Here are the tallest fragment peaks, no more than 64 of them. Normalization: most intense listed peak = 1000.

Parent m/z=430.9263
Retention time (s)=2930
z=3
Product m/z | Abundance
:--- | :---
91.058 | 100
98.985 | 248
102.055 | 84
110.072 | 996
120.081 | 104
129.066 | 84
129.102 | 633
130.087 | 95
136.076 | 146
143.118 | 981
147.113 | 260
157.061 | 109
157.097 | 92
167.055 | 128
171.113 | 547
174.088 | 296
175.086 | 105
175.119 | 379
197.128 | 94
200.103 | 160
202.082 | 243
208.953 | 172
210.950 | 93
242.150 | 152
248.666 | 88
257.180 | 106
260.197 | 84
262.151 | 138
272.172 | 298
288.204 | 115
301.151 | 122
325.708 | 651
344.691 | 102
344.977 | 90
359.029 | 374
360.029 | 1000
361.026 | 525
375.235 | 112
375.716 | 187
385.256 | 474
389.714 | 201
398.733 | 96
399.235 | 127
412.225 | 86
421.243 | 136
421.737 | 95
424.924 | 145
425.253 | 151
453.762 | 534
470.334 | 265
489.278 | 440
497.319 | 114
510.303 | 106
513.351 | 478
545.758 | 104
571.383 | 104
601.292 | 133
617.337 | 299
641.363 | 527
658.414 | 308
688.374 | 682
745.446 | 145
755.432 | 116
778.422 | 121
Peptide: LRELEHKIPR - confident
Formula: C57H99N19O15
Mass error: +0.2 ppm
Bonds covered: 6 of 9
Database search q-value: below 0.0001
From protein: Nuclear pore membrane glycoprotein 210 (Gp210, A1Z6H7)
Taxon: Drosophila melanogaster
Neutral mass: 1289.757 Da
Fragment ions: 175.119 y1; 272.172 y2; 385.256 y3; 513.351 y4; 257.180 y4++; 325.708 y5++; 399.235 b3; 641.363 b5; 778.422 b6; 389.714 b6++; 453.762 b7++; 510.303 b8++; 248.666 y4-NH3++; 424.924 prec-H2O+++; 425.253 prec-NH3+++; 102.055 Imm-E; 110.072 Imm-H
Probably mixed in: GLAQNISR [z=2] - 171.113 b2; 242.150 b3; 262.151 y2; 375.235 y3; 489.278 y4; 617.337 y5; 688.374 y6

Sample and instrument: Organism(s): Drosophila melanogaster. Recorded for this sample: strain: S2R+; material: cells; genotype: control knockdown (lacZ dsRNA). The protease used was trypsin. Note that the data were acquired on Q Exactive Plus with HCD fragmentation.